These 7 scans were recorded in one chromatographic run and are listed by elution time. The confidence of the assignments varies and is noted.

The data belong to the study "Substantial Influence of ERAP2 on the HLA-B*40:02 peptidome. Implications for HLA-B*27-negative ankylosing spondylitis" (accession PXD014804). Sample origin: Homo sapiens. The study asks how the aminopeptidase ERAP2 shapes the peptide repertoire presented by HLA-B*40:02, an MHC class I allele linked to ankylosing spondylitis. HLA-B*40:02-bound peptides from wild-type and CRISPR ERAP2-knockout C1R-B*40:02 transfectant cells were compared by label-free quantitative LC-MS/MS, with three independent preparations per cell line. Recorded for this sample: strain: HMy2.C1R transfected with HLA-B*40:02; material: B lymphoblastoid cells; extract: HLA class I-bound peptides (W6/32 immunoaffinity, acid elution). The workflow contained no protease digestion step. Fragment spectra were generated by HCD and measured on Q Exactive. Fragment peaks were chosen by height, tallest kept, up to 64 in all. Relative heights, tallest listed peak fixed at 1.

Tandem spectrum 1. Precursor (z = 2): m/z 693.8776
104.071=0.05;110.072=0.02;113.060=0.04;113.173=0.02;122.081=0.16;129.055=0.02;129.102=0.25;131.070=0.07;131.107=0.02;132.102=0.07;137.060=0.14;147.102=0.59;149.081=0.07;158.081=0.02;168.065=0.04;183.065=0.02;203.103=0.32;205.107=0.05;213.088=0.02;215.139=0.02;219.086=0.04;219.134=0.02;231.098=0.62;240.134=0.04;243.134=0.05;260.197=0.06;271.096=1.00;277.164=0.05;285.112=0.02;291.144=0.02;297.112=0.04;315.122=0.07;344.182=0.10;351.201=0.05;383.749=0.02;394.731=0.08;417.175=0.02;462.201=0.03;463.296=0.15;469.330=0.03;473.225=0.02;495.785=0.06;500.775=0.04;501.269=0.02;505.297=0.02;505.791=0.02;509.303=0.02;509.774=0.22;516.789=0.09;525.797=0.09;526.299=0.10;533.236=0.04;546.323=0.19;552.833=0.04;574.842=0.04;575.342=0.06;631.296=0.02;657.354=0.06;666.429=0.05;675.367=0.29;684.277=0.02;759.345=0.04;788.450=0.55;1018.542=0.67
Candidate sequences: no reliable match
Observed mass: 1385.741 Da

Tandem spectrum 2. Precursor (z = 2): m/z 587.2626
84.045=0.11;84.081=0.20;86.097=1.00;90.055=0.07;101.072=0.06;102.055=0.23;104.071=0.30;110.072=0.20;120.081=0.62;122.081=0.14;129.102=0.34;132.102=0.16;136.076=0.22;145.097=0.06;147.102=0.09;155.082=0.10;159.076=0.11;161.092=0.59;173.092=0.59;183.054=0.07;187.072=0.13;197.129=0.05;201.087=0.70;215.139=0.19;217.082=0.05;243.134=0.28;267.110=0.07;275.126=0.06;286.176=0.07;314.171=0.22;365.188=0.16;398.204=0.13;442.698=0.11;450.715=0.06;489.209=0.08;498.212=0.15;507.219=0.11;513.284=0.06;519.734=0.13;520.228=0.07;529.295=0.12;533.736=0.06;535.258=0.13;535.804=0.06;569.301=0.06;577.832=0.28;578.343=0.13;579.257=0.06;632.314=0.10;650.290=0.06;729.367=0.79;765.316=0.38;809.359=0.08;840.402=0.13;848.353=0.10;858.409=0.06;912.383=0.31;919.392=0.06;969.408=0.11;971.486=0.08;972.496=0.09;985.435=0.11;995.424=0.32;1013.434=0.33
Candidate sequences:
* GEYRGSDFTAA	0.95
Bond coverage: 6 of 10; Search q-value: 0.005; Observed mass: 1172.511 Da
Identified fragments: immonium E-H2O = 84.045; y1 = 90.055; immonium E = 102.055; immonium F = 120.081; immonium Y = 136.076; a2 = 159.076; y2 = 161.092; b2 = 187.072; b4-NH3 = 489.209; b9-H2O++ = 498.212; b9++ = 507.219; b10-H2O++ = 533.736; b6 = 650.290; b7 = 765.316; b8 = 912.383; a9 = 985.435; b9-H2O = 995.424; b9 = 1013.434
Looks chimeric with: AEIEPPHHEL, 2+, precursor 586.29. Ions: y1 = 132.102; b2 = 201.087; b3 = 314.171; y3 = 398.204; y5 = 632.314; y6 = 729.367; y7 = 858.409

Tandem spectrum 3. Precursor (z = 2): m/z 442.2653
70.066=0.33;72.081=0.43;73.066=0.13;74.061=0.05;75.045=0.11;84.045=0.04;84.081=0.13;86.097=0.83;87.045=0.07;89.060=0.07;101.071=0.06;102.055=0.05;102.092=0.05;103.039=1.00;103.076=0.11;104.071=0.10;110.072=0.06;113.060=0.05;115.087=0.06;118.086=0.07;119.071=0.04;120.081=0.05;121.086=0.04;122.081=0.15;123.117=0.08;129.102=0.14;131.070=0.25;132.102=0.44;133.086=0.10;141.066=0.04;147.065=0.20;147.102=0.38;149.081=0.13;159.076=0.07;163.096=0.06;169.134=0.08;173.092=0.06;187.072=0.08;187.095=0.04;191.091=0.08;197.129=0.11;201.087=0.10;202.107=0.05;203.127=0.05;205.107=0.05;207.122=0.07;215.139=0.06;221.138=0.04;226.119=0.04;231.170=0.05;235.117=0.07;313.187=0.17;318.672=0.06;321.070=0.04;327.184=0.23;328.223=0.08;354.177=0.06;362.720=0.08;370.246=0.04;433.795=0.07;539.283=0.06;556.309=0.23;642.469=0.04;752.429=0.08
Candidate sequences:
* GEKQLPVL	0.90
Bond coverage: 4 of 7; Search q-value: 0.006; Observed mass: 882.516 Da
Identified fragments: immonium P = 70.066; immonium V = 72.081; immonium E-H2O = 84.045; immonium K-NH3 = 84.081; immonium L/I = 86.097; immonium Q = 101.071; immonium E = 102.055; y1 = 132.102; a2 = 159.076; b2 = 187.072; y2 = 231.170; b6-NH3++ = 318.672; b6++ = 327.184; y3 = 328.223; int. KQL = 370.246; b5-NH3 = 539.283; b5 = 556.309; b7 = 752.429

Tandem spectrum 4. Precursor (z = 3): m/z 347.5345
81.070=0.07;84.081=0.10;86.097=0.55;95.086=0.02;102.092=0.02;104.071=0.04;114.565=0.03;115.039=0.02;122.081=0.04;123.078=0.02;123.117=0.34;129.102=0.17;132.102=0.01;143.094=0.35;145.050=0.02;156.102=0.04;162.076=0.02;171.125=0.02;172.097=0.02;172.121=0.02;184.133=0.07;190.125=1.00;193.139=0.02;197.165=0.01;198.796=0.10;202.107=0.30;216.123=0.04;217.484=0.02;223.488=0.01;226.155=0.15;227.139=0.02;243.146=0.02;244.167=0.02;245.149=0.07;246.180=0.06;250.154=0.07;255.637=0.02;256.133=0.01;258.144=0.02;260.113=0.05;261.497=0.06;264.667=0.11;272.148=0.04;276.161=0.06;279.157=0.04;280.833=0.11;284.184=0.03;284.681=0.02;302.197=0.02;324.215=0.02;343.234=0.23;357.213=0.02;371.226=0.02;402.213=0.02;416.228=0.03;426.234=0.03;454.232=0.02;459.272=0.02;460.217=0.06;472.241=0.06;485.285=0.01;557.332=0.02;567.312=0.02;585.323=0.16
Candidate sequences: no reliable match
Observed mass: 1039.582 Da

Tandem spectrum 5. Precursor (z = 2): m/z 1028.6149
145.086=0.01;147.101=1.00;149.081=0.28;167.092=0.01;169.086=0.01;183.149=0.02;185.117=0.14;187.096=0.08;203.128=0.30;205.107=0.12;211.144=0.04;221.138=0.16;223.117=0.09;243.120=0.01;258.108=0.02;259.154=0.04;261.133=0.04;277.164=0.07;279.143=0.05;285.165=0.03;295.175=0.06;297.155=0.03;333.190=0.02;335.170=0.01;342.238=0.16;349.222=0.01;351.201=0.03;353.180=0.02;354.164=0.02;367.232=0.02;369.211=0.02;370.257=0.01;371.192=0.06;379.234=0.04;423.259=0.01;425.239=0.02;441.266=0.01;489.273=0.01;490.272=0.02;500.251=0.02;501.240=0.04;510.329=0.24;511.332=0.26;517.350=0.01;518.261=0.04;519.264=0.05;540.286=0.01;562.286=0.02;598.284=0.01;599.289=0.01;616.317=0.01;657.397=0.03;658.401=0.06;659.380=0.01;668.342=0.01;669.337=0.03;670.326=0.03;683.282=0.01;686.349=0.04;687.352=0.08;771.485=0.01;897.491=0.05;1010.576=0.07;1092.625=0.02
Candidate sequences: not identified
Observed mass: 2055.215 Da

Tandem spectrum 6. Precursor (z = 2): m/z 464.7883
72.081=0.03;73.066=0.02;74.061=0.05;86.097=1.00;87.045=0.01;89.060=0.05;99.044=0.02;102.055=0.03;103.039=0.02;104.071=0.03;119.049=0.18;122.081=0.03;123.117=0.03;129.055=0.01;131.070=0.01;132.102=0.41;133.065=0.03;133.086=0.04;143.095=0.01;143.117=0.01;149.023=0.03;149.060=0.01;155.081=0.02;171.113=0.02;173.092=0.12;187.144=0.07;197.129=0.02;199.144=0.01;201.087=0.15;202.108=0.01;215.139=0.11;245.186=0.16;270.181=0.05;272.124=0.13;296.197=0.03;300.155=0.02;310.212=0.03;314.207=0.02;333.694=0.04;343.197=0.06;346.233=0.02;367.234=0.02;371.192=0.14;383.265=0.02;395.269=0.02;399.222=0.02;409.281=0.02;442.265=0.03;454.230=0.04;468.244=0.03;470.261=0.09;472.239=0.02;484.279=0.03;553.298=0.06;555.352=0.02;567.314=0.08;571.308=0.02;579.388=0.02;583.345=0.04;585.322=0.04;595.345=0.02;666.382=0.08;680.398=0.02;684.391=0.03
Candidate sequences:
* AEAVVLTLL	0.95
Bond coverage: 7 of 8; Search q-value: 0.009; Observed mass: 927.562 Da
Identified fragments: immonium V = 72.081; immonium T = 74.061; immonium L/I = 86.097; immonium E = 102.055; y1 = 132.102; int. AV-CO = 143.117; int. AV = 171.113; a2 = 173.092; int. LT-CO = 187.144; int. LT-H2O = 197.129; int. VV = 199.144; b2 = 201.087; int. LT = 215.139; y2 = 245.186; int. AVV = 270.181; b3 = 272.124; int. VLT-H2O = 296.197; int. EAV = 300.155; int. VLT = 314.207; a4 = 343.197; y3 = 346.233; b4 = 371.192; int. AVVL = 383.265; int. EAVV = 399.222; a5 = 442.265; b5 = 470.261; a6 = 555.352; b6 = 583.345; b7-H2O = 666.382; b7 = 684.391

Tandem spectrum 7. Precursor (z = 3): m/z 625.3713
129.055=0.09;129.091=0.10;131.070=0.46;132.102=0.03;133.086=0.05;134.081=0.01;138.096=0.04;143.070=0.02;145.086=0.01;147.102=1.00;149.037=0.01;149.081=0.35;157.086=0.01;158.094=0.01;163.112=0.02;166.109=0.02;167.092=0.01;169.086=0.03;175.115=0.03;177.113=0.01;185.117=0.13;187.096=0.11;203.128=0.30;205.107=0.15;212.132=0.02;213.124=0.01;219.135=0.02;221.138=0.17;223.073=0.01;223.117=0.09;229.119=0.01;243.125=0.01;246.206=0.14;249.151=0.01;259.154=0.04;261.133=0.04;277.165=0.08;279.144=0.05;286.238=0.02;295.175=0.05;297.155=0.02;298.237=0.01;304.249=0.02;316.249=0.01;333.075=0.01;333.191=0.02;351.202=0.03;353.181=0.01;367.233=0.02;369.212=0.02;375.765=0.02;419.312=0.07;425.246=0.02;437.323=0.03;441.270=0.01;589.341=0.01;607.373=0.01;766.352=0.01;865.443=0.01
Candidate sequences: unidentified
Observed mass: 1873.092 Da